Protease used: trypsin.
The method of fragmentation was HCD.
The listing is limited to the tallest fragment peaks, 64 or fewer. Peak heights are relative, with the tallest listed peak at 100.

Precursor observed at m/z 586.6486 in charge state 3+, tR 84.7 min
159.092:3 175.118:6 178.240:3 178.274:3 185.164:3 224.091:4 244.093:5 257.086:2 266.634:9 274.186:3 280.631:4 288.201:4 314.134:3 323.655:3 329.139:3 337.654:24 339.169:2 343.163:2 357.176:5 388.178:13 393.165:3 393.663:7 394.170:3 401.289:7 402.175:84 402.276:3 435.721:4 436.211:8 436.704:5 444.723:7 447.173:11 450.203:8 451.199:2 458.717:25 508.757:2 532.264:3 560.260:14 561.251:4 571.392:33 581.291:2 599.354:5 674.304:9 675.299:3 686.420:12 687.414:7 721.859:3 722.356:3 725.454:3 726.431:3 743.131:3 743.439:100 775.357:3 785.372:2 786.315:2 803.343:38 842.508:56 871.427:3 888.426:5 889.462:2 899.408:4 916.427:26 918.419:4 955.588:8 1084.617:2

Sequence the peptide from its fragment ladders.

The precursor at m/z 586.6486 with charge 3+ has a neutral mass of 1756.924 Da.

Start at 19.018 (water plus a proton) and follow the y series from the C-terminus:
y1 175.118: +156.100 = R
y2 288.201: +113.083 = L/I
y3 401.289: +113.088 = L/I
y5 571.392: +170.103 = perhaps A + V, or G + L/I (order unknown)
y6 686.420: +115.028 = D
y7 743.439: +57.019 = G
y8 842.508: +99.069 = V
y9 955.588: +113.080 = L/I
The gap from the last y ion to the whole peptide (MH+) is 802.34, which corresponds to a gap (residues unknown)

Reading from the N-terminal end, the b series starts at a proton (1.007):
b 447.173: +446.166 = a gap (residues unknown)
b 560.260: +113.087 = L/I
b 674.304: +114.044 = N
b 803.343: +129.039 = E
b 916.427: +113.084 = L/I

Together the steps give [446.166 Da]LNELVGD[170.103 Da]LLR, with each open stretch written as its mass. L stands for leucine or isoleucine, which have the same mass.

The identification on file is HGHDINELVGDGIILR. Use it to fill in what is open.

446.166: HGHD, 446.166 by calculation
170.103: GI, 170.106 by calculation
Peptide mass: 1756.922 Da (calculated).

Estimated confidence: confident
Interpreted peaks: y1 +R 175.118, y2 +L 288.201, y3 +I 401.289, y5 +GI 571.392, y6 +D 686.420, y7 +G 743.439, y8 +V 842.508, y9 +L 955.588, b4 447.173, b4 2+ 224.091, b5 +I 560.260, b5 2+ 280.631, b6 +N 674.304, b6 2+ 337.654, b7 +E 803.343, b7 2+ 402.175, b8 +L 916.427, b8 2+ 458.717, b3-H2O 314.134, b6-NH3 2+ 329.139, b7-NH3 786.315, b7-H2O 2+ 393.165, b7-NH3 2+ 393.663, b8-NH3 899.408, b8-NH3 2+ 450.203, a5 532.264, a8 888.426, int. NE 244.093, int. DIN 343.163, int. INE 357.176